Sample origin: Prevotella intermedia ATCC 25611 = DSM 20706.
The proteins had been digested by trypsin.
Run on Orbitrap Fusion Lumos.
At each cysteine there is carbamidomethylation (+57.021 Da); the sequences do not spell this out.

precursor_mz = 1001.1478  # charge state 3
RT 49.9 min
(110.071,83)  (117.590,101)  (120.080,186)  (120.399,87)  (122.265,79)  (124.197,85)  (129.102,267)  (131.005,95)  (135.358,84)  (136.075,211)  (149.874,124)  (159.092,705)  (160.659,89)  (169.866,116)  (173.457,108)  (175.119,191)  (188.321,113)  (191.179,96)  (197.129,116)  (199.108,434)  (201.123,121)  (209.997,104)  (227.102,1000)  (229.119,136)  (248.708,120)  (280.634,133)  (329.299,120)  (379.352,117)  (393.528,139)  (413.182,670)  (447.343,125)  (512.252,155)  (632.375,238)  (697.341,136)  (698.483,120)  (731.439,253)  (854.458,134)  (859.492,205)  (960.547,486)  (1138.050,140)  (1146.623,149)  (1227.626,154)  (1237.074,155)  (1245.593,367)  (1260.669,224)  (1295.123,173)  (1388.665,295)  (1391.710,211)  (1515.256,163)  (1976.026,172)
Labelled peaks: y1-H2O at 129.102; imm Y at 136.075; imm W at 159.092; a2 at 199.108; b2 at 227.102; b3 at 413.182; b4 at 512.252; y5 at 632.375; y6 at 731.439; y7 at 859.492; y8 at 960.547; y17++ at 1138.050; y9 at 1146.623; y19-NH3++ at 1237.074; y19++ at 1245.593; y10 at 1260.669; y20++ at 1295.123; y11 at 1391.710
Putative peptide: [+26.0157]-EAWVNTYWDKYQMNWTQVSELRK
Probability: 0.90
Could also be: none in contention
Monoisotopic mass: 3000.4229 Da
Precursor mass error: -0.4 ppm
Explained intensity: 60%
Bonds covered: 11 of 22
Measured neutral mass: 3000.422 Da